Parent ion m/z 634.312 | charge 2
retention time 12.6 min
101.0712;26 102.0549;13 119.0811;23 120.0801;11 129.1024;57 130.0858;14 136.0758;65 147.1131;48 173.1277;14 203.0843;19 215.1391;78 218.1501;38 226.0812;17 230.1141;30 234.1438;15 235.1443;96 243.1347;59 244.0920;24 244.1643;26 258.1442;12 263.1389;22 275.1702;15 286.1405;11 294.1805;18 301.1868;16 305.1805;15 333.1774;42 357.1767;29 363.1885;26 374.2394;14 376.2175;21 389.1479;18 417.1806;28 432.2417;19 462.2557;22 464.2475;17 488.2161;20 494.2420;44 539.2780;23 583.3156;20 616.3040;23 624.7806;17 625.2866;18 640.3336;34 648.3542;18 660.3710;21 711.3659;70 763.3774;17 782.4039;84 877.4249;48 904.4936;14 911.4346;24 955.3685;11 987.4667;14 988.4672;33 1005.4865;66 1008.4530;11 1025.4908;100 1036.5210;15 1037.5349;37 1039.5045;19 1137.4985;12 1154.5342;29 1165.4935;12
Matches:
* IENEAATYAASK, confident
Explained intensity: 44% | From protein: Multifunctional fusion protein (secD, F0RGC4) | Residues: 31-42 | Neutral mass: 1266.609 Da | Residues whose order the peaks leave open: none
Peak labels: 1025.4908 -> y10, 782.4039 -> y8, 215.1391 -> a2, 711.3659 -> y7, 136.0758 -> immonium Y, 243.1347 -> b2, 129.1024 -> y1-18, 147.1131 -> y1, 640.3336 -> y6, 230.1141 -> internal AAS, 1154.5342 -> y11, 357.1767 -> b3, 911.4346 -> y9, 539.2780 -> y5, 376.2175 -> y4, 305.1805 -> y3, 234.1438 -> y2, 130.0858 -> y1-17, 102.0549 -> immonium E, 1137.4985 -> y11-17, 1008.4530 -> y10-17

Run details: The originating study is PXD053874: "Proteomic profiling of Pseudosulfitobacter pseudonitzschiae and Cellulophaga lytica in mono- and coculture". Species in the dataset: Cellulophaga lytica and Pseudosulfitobacter pseudonitzschiae. Recorded for this sample: material: cells from agar colonies; medium: RMAR agar (1.2% agar). Proteolysis was carried out with trypsin. The peptide ions were fragmented by HCD; the mass spectrometer was Orbitrap Exploris 480.